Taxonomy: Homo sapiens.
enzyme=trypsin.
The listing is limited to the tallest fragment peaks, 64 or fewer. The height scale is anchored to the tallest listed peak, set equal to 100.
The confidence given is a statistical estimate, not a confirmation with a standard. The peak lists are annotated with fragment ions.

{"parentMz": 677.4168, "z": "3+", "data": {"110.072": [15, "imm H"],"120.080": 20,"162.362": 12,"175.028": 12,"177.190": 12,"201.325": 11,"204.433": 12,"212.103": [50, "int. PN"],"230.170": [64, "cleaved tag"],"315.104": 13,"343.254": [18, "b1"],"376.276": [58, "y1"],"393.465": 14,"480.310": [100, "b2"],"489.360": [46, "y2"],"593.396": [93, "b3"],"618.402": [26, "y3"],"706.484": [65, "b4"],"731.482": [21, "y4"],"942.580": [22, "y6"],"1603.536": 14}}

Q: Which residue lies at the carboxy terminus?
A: That is lysine (K).

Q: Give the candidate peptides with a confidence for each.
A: {"(+229.16)-LHLLPSPTPNLEIK(+229.16)": "99%"}

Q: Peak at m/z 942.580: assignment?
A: Peak m/z 942.580 -> y6: the last 6 residues (PNLEIK), charge 1+.